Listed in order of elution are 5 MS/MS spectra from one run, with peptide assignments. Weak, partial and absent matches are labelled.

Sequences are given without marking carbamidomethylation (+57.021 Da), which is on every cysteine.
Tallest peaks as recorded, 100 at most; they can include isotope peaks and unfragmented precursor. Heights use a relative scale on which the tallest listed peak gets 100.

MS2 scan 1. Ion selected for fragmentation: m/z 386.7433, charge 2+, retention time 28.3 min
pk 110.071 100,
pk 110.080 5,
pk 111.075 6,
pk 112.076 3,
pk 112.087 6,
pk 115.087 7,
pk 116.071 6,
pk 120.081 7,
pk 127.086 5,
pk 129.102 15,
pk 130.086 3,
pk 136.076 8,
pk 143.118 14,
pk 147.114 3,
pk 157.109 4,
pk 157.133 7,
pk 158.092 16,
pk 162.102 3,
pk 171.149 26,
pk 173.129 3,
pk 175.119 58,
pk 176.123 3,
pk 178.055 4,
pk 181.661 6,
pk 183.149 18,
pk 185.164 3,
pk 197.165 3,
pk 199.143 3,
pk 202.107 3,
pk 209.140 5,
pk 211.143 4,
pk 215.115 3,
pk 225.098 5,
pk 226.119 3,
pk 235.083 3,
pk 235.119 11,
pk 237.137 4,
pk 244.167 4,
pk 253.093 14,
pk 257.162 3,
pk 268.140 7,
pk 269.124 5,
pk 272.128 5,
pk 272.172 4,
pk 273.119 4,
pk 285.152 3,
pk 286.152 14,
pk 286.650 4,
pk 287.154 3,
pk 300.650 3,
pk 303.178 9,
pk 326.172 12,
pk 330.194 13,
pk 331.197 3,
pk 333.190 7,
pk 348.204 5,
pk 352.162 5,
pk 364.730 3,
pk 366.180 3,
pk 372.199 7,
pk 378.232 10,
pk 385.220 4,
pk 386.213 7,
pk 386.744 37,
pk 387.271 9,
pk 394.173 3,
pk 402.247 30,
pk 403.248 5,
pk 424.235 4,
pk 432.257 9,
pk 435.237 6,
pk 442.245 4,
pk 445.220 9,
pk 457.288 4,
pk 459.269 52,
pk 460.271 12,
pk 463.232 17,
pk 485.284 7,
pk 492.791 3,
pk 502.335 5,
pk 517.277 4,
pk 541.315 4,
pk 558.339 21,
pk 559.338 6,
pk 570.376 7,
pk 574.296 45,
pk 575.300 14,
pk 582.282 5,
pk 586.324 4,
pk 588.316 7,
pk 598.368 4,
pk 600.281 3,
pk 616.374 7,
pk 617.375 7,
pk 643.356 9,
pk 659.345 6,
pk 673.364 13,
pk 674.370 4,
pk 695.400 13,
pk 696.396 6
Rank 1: unidentified
Some peaks fit a peptide that may have been co-isolated: HPIDHVGVQR, charge 3, m/z 386.54; its peaks: 175.119 is y1; 235.119 is b2; 303.178 is y2; 348.204 is b3; 402.247 is y3; 459.269 is y4; 463.232 is b4; 558.339 is y5; 695.400 is y6

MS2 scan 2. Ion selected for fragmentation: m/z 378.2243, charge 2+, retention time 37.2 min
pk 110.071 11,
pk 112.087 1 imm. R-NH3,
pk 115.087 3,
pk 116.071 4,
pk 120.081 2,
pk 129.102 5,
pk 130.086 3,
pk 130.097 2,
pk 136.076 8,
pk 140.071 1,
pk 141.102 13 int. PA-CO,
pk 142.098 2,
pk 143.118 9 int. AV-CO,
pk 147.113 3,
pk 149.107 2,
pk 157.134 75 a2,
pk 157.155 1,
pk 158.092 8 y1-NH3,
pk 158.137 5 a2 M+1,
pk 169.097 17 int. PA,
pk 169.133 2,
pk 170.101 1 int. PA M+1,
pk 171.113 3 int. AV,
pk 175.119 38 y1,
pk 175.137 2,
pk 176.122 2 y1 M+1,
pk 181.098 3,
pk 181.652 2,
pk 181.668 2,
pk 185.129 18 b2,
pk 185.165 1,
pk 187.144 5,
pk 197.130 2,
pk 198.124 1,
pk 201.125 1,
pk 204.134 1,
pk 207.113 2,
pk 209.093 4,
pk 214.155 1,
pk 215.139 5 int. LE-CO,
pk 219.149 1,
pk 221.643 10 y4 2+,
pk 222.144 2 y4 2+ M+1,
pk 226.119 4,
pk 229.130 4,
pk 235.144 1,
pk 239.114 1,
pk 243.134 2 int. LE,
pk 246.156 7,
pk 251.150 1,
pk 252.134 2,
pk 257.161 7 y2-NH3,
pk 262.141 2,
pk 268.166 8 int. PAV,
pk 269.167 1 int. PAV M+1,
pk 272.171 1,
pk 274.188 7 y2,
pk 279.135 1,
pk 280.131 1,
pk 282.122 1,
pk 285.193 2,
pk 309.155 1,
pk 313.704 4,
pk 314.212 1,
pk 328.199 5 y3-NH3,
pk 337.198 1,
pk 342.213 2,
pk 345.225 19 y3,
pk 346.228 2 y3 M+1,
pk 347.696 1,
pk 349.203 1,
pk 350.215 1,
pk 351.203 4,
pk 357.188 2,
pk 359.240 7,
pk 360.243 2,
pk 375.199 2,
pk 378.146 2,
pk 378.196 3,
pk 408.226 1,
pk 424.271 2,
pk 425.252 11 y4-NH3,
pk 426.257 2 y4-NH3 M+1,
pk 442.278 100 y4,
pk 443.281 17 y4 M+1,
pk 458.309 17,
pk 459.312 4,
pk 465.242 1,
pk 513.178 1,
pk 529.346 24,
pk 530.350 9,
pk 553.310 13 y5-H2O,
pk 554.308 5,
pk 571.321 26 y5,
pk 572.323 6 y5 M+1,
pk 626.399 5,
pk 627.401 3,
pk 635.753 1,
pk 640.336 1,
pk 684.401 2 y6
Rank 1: ALEPAVR, probability 0.95
Apparently also in the isolation window: GAPAVIAR, charge 2, m/z 377.73; its peaks: 226.119 is b3; 246.156 is y2; 359.240 is y3; 458.309 is y4; 529.346 is y5; 626.399 is y6

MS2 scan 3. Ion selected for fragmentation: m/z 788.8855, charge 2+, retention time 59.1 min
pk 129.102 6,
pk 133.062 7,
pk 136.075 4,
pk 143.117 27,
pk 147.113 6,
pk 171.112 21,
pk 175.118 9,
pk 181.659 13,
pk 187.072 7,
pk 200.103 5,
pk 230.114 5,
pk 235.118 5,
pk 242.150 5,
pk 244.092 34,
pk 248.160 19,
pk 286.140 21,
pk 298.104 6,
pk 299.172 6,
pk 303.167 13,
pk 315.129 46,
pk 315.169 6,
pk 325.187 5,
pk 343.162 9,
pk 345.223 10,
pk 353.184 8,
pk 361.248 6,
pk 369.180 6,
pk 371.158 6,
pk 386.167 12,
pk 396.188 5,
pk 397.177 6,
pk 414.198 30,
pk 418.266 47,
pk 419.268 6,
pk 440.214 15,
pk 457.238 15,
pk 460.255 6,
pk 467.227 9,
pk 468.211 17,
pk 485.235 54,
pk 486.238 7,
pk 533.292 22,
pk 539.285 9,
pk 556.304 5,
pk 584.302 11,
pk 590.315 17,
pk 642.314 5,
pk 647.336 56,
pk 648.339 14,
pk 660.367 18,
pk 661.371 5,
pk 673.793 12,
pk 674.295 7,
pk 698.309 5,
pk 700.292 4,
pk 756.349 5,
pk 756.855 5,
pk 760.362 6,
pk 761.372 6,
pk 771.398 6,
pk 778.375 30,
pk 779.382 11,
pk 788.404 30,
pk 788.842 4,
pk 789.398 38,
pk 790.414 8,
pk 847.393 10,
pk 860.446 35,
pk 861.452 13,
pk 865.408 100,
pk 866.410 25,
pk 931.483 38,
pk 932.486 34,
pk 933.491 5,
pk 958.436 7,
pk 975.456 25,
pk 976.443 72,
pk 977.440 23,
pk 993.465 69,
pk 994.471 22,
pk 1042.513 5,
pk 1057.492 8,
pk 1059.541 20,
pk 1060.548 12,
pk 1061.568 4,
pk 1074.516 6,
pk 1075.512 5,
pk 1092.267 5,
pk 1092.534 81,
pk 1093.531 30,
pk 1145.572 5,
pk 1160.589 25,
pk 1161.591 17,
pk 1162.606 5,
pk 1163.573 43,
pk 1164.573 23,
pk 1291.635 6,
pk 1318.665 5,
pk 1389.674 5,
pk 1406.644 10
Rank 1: none found
Some peaks fit a peptide that may have been co-isolated: GEAGTTQAAESLDAVR, charge 2, m/z 788.38; its peaks: 175.118 is y1; 187.072 is b2; 315.129 is b4; 345.223 is y3; 460.255 is y4; 660.367 is y6; 860.446 is y8; 931.483 is y9; 1059.541 is y10; 1160.589 is y11; 1318.665 is y13

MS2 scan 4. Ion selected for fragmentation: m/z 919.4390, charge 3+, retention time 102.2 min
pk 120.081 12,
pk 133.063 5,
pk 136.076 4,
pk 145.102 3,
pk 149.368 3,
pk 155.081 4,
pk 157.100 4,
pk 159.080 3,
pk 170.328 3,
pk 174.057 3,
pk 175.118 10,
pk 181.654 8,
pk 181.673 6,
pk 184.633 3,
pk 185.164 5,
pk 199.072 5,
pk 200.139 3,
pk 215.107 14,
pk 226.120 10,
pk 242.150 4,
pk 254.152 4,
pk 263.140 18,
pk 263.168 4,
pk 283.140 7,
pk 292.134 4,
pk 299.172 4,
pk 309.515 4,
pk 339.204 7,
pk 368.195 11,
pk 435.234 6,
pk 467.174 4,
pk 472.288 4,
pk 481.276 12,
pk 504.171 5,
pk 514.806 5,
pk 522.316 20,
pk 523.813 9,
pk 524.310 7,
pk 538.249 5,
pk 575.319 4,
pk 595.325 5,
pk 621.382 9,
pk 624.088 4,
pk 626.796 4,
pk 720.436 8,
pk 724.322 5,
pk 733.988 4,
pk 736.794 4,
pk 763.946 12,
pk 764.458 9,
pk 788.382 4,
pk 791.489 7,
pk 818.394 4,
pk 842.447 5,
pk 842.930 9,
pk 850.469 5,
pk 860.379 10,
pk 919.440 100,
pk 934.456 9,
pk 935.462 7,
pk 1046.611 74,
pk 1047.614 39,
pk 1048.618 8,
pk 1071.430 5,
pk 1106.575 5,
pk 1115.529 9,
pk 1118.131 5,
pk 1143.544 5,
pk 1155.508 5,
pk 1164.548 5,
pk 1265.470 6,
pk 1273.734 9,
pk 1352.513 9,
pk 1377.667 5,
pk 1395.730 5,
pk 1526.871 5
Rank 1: unknown

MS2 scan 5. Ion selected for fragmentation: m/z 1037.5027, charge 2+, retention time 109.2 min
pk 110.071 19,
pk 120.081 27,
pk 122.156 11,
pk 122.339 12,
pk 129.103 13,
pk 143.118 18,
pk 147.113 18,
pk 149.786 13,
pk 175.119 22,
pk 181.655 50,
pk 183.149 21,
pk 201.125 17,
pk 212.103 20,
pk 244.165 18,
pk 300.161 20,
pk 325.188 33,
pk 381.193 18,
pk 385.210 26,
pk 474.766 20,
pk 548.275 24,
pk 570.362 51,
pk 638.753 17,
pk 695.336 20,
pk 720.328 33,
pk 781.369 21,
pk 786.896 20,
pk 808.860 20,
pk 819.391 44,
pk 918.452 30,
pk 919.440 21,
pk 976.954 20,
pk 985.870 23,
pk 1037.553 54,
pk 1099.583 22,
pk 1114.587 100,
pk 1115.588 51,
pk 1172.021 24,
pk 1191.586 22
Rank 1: no confident match

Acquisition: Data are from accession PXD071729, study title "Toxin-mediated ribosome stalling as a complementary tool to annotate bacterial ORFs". Species: Mycobacterium tuberculosis H37Rv. Digestion: trypsin. Measurements were performed with Orbitrap Eclipse as the instrument.